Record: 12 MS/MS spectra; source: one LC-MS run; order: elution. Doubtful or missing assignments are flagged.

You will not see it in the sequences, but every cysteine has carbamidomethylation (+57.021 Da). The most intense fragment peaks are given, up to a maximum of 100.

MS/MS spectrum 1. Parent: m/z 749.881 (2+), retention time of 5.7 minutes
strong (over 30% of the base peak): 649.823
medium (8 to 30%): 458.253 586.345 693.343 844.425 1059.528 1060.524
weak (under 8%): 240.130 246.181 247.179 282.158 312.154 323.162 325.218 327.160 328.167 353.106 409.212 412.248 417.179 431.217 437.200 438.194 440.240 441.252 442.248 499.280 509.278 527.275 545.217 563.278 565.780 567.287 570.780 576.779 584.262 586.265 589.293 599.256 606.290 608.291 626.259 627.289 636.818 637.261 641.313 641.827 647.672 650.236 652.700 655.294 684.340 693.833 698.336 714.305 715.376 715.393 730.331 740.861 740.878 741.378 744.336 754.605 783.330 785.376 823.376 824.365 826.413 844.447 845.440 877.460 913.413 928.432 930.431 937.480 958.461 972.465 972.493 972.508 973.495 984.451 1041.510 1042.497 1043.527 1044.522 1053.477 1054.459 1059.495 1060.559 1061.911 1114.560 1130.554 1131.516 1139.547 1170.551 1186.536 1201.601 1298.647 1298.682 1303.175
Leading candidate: LSPAASQEEKPDVK (high, 99%)
Cleavages seen: 11 of 13; Measured neutral mass: 1497.747 Da; Residues whose order the peaks leave open: P11-D12, V13-K14
What each peak is: 240.130 is internal-PAA, 246.181 is y(2), 312.154 is internal-PDV, 440.240 is b(5), 458.253 is y(4), 499.280 is a(6), 509.278 is b(6)-H2O, 527.275 is b(6), 565.780 is y(10)++, 584.262 is internal-PAASQE, 586.345 is y(5), 627.289 is b(12)++, 641.313 is y(12)-NH3++, 649.823 is y(12)++, 684.340 is y(13)-H2O++, 693.343 is y(13)++, 715.393 is y(6), 740.878 is parent-H2O++, 741.378 is parent-NH3++, 826.413 is y(7)-H2O, 844.447 is y(7), 913.413 is b(9), 972.493 is y(8), 1041.510 is b(10), 1042.497 is y(9)-NH3, 1059.528 is y(9), 1060.524 is y(9) iso1, 1130.554 is y(10), 1201.601 is y(11), 1298.647 is y(12)

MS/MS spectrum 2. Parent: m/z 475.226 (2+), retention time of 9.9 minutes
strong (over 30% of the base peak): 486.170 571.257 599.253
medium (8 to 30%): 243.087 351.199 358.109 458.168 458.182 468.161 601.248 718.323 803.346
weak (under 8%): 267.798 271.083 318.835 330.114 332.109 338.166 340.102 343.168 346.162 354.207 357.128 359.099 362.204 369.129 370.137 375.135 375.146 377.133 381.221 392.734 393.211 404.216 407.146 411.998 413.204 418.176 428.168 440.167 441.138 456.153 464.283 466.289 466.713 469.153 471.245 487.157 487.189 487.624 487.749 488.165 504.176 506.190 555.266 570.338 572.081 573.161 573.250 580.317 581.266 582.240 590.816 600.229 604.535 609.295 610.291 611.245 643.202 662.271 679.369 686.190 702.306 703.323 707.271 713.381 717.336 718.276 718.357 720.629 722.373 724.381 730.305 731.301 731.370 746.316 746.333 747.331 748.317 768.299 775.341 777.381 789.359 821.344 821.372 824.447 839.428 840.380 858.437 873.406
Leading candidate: none found
Measured neutral mass: 948.437 Da

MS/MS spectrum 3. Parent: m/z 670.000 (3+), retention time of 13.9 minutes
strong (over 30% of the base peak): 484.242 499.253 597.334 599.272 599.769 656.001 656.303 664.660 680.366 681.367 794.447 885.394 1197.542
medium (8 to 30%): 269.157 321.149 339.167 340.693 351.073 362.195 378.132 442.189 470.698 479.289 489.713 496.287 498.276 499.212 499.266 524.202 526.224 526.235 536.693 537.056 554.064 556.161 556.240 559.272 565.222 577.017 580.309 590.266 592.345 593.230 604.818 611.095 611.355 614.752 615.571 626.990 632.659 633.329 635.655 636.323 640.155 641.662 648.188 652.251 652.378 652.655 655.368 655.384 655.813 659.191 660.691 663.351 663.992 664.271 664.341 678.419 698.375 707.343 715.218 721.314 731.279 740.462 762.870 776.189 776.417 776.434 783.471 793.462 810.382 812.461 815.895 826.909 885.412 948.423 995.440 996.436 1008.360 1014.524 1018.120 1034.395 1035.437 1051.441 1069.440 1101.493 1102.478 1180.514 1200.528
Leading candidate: SPK(carb)QITIPSQEQEHSQK (very low, 20%); (carb)-SPKQITIPSQEQEHSQK (very low, 15%); another sequence or form (medium, 65%)
Same sequence; the site is what is uncertain.
Measured neutral mass: 2006.978 Da
What each peak is, taking the likeliest candidate: 339.167 is b(3)-NH3, 340.693 is b(6)-H2O++, 362.195 is y(3), 442.189 is internal-PSQE, 484.242 is b(4), 498.276 is b(9)++, 499.266 is y(4), 524.202 is internal-EQEH, 580.309 is b(5)-NH3, 590.266 is y(10)-H2O++, 597.334 is b(5), 599.272 is y(10)++, 655.813 is y(11)++, 663.992 is parent-H2O+++, 664.341 is parent-NH3+++, 680.366 is b(6)-H2O, 681.367 is b(6)-NH3, 698.375 is b(6), 762.870 is y(13)++, 793.462 is b(7)-H2O, 794.447 is b(7)-NH3, 826.909 is y(14)++, 885.412 is y(7), 995.440 is y(8)-H2O, 996.436 is y(8)-NH3, 1180.514 is y(10)-NH3, 1197.542 is y(10)

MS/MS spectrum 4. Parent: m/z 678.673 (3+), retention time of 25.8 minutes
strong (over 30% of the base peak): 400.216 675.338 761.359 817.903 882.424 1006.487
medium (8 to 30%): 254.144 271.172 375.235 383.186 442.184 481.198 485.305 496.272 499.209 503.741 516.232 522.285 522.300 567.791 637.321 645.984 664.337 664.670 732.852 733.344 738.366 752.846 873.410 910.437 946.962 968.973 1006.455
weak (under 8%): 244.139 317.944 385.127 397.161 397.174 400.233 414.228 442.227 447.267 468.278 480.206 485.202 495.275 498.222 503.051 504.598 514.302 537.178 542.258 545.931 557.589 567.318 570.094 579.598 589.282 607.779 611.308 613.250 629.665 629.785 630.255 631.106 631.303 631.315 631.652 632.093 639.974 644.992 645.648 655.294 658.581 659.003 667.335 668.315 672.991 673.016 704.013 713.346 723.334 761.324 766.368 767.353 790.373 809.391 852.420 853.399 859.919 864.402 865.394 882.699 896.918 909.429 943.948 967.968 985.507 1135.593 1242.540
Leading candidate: VK(carb)EIGDTNKPGNTDFSIR (fairly high, 90%)
Cleavages seen: 14 of 17; Measured neutral mass: 2032.997 Da; Residues whose order the peaks leave open: T7-N8, S16-R18
What each peak is: 254.144 is b(2)-NH3, 271.172 is b(2), 375.235 is y(3), 383.186 is b(3)-NH3, 400.216 is b(3), 414.228 is internal-K(carb)EI, 496.272 is b(4)-NH3, 503.741 is y(9)++, 522.300 is y(4), 567.791 is y(10)++, 637.321 is y(5), 645.648 is y(17)+++, 645.984 is y(17)+++ iso1, 667.335 is b(6)-H2O, 668.315 is b(6)-NH3, 673.016 is parent-NH3+++, 675.338 is y(12)++, 732.852 is y(13)++, 738.366 is y(6), 752.846 is y(14)-NH3++, 761.359 is y(14)++, 809.391 is y(15)-NH3++, 817.903 is y(15)++, 852.420 is y(7), 865.394 is b(16)-NH3++, 873.410 is y(16)-H2O++, 882.424 is y(16)++, 909.429 is y(8), 967.968 is y(17)++, 1006.487 is y(9)

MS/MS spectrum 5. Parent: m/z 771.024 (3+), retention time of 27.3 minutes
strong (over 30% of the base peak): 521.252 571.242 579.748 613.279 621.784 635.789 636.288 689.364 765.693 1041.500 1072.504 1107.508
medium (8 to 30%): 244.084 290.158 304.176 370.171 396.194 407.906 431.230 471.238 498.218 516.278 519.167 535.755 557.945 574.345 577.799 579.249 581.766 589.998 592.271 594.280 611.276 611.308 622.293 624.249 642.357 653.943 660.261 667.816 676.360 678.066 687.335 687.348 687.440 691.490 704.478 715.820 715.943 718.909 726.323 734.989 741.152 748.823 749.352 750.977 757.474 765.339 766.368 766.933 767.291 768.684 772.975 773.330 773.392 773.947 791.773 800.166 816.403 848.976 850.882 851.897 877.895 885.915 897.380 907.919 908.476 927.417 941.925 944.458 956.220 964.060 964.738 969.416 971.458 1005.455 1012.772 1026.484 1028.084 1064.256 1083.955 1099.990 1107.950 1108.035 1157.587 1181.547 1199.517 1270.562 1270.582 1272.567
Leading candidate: PASNQLDRDCLPEQQQQQR (fairly high, 85%); another sequence or form (very low, 15%)
Cleavages seen: 11 of 18; Measured neutral mass: 2310.050 Da; Residues whose order the peaks leave open: A2-N4, R8-C10, Q17-R19
What each peak is: 370.171 is b(4), 431.230 is y(3), 498.218 is b(5), 521.252 is y(8)++, 577.799 is y(9)++, 579.249 is b(10)++, 594.280 is b(6)-NH3, 611.276 is internal-PEQQQ, 611.308 is b(6), 635.789 is b(11)++, 636.288 is b(11)++ iso1, 687.348 is y(5), 726.323 is b(7), 748.823 is b(13)++, 765.339 is parent-NH3+++, 850.882 is y(13)++, 927.417 is y(7)-NH3, 944.458 is y(7), 971.458 is y(15)++, 1041.500 is y(8), 1107.508 is y(18)++, 1270.582 is b(11)

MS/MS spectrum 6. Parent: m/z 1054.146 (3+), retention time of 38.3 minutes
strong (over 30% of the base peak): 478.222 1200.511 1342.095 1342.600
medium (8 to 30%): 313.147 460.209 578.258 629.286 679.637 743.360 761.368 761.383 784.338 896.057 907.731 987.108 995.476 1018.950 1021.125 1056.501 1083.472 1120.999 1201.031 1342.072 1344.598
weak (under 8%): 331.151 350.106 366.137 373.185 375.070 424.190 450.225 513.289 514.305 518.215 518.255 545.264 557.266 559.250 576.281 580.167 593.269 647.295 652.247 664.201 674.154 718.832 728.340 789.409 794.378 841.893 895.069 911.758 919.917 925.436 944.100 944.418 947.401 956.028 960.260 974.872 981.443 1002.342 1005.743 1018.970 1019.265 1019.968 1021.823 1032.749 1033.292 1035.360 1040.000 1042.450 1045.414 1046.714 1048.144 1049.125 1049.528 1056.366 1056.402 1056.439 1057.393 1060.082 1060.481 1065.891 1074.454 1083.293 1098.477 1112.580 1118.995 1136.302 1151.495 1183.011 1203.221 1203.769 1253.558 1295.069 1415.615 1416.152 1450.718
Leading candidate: TTQFPSVYAEPGAEQTEAVGDSSSKPAT(ph)PK (very low, 35%); TTQFPSVYAEPGAEQTEAVGDSSS(ph)KPATPK (very low, 20%); TTQFPSVYAEPGAEQTEAVGDSS(ph)SKPATPK (very low, 15%); TTQFPSVYAEPGAEQTEAVGDS(ph)SSKPATPK (very low, 10%); another sequence or form (very low, 20%)
Same sequence; the site is what is uncertain.
Measured neutral mass: 3159.416 Da
What each peak is, taking the likeliest candidate: 313.147 is b(3)-H2O, 350.106 is internal-PAT(ph), 373.185 is internal-QFP, 460.209 is b(4)-H2O, 478.222 is b(4), 518.255 is internal-PSVYA, 557.266 is b(5)-H2O, 593.269 is y(5), 647.295 is internal-PSVYAE, 718.832 is y(14)-NH3++, 743.360 is b(7)-H2O, 761.383 is b(7), 841.893 is y(16)++, 995.476 is b(9), 1018.970 is y(20)++, 1048.144 is parent-H2O+++, 1074.454 is y(21)-H2O++, 1083.472 is y(21)++, 1118.995 is y(22)++, 1200.511 is y(23)++, 1253.558 is y(12), 1342.095 is y(26)++, 1342.600 is y(26)++ iso1, 1415.615 is y(27)++

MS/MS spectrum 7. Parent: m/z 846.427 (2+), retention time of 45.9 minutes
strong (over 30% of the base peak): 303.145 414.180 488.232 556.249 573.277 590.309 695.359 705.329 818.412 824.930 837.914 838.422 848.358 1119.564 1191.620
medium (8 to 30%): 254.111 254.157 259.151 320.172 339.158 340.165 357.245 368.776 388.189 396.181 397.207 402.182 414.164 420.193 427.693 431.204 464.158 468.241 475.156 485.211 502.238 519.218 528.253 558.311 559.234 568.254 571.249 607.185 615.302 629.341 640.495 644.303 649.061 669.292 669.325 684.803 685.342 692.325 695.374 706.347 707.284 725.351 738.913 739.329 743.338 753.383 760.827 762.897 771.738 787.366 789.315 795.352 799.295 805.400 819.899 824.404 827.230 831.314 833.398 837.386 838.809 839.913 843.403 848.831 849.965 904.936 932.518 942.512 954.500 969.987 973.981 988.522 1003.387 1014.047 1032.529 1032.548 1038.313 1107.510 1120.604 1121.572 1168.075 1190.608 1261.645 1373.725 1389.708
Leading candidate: K(carb)MQAASTLIDGLSGEK (fairly high, 90%)
Cleavages seen: 8 of 15; Measured neutral mass: 1690.839 Da; Residues whose order the peaks leave open: K1-M2, T7-L8, G11-K16
What each peak is: 303.145 is b(2), 414.180 is b(3)-NH3, 431.204 is b(3), 485.211 is b(4)-NH3, 502.238 is b(4), 556.249 is b(5)-NH3, 573.277 is b(5), 590.309 is y(6), 695.359 is y(14)++, 705.329 is y(7), 743.338 is b(7)-H2O, 818.412 is y(8), 837.914 is parent-NH3++, 1032.548 is y(10), 1119.564 is y(11), 1190.608 is y(12), 1261.645 is y(13), 1389.708 is y(14)

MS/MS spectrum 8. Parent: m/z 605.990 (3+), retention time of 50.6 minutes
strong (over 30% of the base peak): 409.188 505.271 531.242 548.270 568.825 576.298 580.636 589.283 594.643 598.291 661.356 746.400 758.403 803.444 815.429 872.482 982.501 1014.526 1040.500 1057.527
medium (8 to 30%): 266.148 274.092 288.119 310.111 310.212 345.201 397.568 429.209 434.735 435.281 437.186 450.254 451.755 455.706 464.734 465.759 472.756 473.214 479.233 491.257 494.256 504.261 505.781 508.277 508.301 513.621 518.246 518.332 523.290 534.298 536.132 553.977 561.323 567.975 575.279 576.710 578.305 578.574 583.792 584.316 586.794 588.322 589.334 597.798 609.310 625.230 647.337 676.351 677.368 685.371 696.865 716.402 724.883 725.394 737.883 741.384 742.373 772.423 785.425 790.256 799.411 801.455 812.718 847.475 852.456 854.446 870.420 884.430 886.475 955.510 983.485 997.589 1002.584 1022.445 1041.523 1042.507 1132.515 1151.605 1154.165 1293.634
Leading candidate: NPIVVVHGGGAGPISK(carb)DR (fairly high, 90%)
Cleavages seen: 10 of 17; Measured neutral mass: 1814.948 Da; Residues whose order the peaks leave open: N1-I3, S15-R18
What each peak is: 310.212 is internal-PIV, 434.735 is y(8)-H2O++, 465.759 is b(10)++, 531.242 is y(4)-NH3, 548.270 is y(4), 578.305 is b(13)++, 589.283 is y(12)-NH3++, 597.798 is y(12)++, 647.337 is y(13)++, 661.356 is y(5), 696.865 is y(14)++, 737.883 is y(15)-NH3++, 741.384 is y(6)-NH3, 746.400 is y(15)++, 758.403 is y(6), 815.429 is y(7), 886.475 is y(8), 982.501 is y(10)-H2O, 983.485 is y(10)-NH3, 1040.500 is y(11)-NH3, 1041.523 is b(12)-NH3, 1057.527 is y(11)

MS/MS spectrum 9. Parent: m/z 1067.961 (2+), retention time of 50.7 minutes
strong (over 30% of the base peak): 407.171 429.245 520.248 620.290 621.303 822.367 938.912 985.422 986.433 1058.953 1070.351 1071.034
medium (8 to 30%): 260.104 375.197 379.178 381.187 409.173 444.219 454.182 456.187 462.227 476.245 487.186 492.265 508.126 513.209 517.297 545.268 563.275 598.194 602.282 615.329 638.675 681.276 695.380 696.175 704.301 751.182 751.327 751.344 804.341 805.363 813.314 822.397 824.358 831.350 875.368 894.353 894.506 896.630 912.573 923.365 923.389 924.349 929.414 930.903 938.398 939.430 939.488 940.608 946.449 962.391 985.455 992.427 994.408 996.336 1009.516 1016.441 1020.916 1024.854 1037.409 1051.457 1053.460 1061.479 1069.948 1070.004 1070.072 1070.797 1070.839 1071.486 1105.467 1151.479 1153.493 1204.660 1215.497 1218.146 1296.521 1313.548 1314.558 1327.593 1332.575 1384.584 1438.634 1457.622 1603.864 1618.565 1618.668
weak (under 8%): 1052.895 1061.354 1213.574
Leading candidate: CVFICENNLYAMGTSAER (high, 99%)
Cleavages seen: 12 of 17; Measured neutral mass: 2133.907 Da; Residues whose order the peaks leave open: C1-V2, C5-N7, A16-R18
What each peak is: 260.104 is b(2), 375.197 is y(3), 379.178 is a(3), 407.171 is b(3), 444.219 is y(4)-H2O, 462.227 is y(4), 520.248 is b(4), 545.268 is y(5)-H2O, 563.275 is y(5), 602.282 is y(6)-H2O, 620.290 is y(6), 751.344 is y(7), 822.367 is y(8), 923.365 is b(7), 929.414 is y(16)-H2O++, 938.398 is y(16)++, 985.422 is y(9), 986.433 is y(9) iso1, 1037.409 is b(8), 1058.953 is parent-H2O++, 1296.521 is b(10)-NH3, 1313.548 is b(10), 1384.584 is b(11), 1438.634 is y(13)-NH3

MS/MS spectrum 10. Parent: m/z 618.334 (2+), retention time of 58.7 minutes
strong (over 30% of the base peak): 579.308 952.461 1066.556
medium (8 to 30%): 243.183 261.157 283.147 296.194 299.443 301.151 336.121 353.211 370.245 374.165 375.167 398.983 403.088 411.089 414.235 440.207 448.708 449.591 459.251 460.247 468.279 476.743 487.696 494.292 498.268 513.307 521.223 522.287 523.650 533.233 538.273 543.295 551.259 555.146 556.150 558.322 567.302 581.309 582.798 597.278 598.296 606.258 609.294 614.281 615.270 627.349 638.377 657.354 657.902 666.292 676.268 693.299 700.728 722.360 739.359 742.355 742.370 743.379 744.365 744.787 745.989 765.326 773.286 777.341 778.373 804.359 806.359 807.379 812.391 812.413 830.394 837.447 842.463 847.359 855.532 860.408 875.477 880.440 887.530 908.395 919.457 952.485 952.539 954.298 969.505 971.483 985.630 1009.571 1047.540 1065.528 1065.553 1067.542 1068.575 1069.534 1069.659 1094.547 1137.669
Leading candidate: AVLN(-nh3)LYGDFIK (medium, 65%); another sequence or form (very low, 35%)
Measured neutral mass: 1234.653 Da
What each peak is: 476.743 is y(8)++, 494.292 is b(5), 522.287 is y(4), 579.308 is y(5), 657.354 is b(6), 742.370 is y(6), 837.447 is y(7)-H2O, 952.461 is y(8), 1047.540 is y(9)-H2O, 1065.553 is y(9)

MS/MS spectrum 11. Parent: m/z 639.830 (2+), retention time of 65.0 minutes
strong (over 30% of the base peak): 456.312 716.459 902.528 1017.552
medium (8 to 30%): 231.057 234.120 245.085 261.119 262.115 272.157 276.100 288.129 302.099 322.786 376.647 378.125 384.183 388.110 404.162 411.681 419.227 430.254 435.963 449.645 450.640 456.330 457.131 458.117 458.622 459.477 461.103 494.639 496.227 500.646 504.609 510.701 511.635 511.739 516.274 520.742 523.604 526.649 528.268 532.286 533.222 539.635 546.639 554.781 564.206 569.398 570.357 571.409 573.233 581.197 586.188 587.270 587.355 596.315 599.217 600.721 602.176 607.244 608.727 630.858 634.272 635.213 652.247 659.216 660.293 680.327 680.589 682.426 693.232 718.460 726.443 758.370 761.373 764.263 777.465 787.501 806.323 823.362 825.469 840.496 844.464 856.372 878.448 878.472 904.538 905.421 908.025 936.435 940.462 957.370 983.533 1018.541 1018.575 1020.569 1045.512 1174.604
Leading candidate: NFDDAFLPVLK (high, 99%)
Cleavages seen: 6 of 10; Measured neutral mass: 1277.645 Da; Residues whose order the peaks leave open: N1-F2, P8-K11
What each peak is: 234.120 is a(2), 262.115 is b(2), 378.125 is internal-FDD, 456.312 is y(4), 569.398 is y(5), 716.459 is y(6), 787.501 is y(7), 806.323 is b(7)-NH3, 823.362 is b(7), 902.528 is y(8), 1017.552 is y(9)

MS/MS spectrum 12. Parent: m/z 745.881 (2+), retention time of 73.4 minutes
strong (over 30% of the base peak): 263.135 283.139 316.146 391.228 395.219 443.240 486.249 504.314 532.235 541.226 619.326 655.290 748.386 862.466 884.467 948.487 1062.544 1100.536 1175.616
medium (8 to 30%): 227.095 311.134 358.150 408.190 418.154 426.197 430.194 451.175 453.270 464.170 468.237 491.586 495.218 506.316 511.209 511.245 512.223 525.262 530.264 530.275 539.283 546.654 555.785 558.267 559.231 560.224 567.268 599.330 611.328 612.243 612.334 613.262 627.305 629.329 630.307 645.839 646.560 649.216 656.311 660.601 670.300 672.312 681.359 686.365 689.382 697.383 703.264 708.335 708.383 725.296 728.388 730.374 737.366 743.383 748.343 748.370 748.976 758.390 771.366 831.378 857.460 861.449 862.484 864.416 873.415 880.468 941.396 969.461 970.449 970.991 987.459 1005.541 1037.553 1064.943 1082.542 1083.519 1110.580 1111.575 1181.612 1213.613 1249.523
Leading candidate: TDVLNSLEDLKPF (high, 99%)
Cleavages seen: 9 of 12; Measured neutral mass: 1489.747 Da; Residues whose order the peaks leave open: T1-V3, P12-F13
What each peak is: 263.135 is y(2), 316.146 is b(3), 391.228 is y(3), 486.249 is internal-EDLK, 504.314 is y(4), 525.262 is b(5)-H2O, 619.326 is y(5), 629.329 is y(11)-NH3++, 630.307 is b(6), 686.365 is y(12)-H2O++, 730.374 is y(6)-H2O, 737.366 is parent-NH3++, 743.383 is b(7), 748.386 is y(6), 861.449 is y(7), 948.487 is y(8), 969.461 is b(9)-H2O, 970.449 is b(9)-NH3, 987.459 is b(9), 1062.544 is y(9), 1082.542 is b(10)-H2O, 1083.519 is b(10)-NH3, 1100.536 is b(10), 1175.616 is y(10)

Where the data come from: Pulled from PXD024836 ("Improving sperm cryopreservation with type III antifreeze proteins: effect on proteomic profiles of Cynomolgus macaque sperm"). The study asks how antifreeze protein III (AFP III) protects cynomolgus macaque sperm during cryopreservation. Sperm proteomes of three groups were compared: fresh sperm, sperm frozen-thawed without AFP III, and sperm frozen-thawed with 0.1 µg/ml AFP III. Washed sperm were sonicated in lysis buffer, and protein was quantified by BCA and digested with trypsin. Peptides were separated on a 25 cm C18 column with a nanoElute UHPLC and analysed label-free on a timsTOF Pro in PASEF mode. Sample conditions: organism: Macaca fascicularis; material: sperm. Proteins were proteolysed with trypsin. Data were collected on timsTOF Pro.